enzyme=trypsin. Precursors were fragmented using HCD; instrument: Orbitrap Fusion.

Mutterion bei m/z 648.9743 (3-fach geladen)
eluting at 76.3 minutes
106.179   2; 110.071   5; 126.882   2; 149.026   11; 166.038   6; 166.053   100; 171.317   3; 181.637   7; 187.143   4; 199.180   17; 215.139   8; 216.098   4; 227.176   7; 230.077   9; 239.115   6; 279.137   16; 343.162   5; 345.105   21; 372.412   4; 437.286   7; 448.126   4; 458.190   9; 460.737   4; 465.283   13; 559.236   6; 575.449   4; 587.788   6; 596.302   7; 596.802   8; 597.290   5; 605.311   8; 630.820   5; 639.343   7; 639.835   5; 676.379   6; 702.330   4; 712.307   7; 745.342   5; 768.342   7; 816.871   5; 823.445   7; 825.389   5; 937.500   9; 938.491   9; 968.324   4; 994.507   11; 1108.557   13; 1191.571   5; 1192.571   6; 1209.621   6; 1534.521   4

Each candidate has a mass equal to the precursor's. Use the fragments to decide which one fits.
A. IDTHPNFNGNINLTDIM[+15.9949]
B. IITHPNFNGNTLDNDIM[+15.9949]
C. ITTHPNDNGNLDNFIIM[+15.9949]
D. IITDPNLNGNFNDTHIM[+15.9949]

Answer: B (IITHPNFNGNTLDNDIM[+15.9949]). Matched fragment ions of the b and y series: 3 for A, 11 for B, 3 for C and 4 for D.

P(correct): 99%
Labelled peaks: 110.071 H immonium, 166.053 y1, 199.180 a2, 215.139 y2-CH4SO, 216.098 int(NT), 227.176 b2, 230.077 int(DN), 239.115 int(TH), 279.137 y2, 343.162 int(LDN), 345.105 int(DND), 437.286 a4, 458.190 int(LDND), 460.737 b8-NH3(2+), 465.283 b4, 559.236 y5-CH4SO, 596.302 b11-H2O(2+), 596.802 b11-NH3(2+), 605.311 b11(2+), 676.379 b6, 823.445 b7, 825.389 b15-NH3(2+), 937.500 b8, 994.507 b9, 1108.557 b10, 1191.571 b11-H2O, 1192.571 b11-NH3, 1209.621 b11